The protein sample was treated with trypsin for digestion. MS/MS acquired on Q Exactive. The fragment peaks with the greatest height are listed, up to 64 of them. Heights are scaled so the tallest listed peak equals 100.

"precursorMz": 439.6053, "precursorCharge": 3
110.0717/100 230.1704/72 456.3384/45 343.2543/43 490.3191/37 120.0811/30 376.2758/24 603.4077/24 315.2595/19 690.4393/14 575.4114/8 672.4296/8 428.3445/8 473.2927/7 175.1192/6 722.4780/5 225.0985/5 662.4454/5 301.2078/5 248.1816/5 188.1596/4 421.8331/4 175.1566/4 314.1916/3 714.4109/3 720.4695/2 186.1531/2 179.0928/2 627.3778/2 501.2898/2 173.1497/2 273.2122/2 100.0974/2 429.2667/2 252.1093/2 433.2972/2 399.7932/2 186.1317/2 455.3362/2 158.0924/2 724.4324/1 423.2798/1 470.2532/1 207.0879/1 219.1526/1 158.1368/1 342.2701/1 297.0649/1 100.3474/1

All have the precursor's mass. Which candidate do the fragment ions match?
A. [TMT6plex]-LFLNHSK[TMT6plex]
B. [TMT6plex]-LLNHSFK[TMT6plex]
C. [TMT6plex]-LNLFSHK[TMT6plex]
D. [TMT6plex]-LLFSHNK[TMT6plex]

(D)
For the b and y ions, the match counts are 5 for A, 3 for B, 2 for C and 9 for D.

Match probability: 0.99
Annotated peaks:
  110.0717 immonium H
  230.1704 intact tag
  456.3384 b2
  343.2543 b1
  490.3191 y2
  120.0811 immonium F
  376.2758 y1
  603.4077 b3
  315.2595 a1
  690.4393 b4
  575.4114 a3
  672.4296 b4-H2O
  428.3445 a2
  473.2927 y2-NH3
  225.0985 int. SH
  662.4454 a4
  314.1916 y3^2
  714.4109 y4
  627.3778 y3
  252.1093 int. HN
  207.0879 int. SH-H2O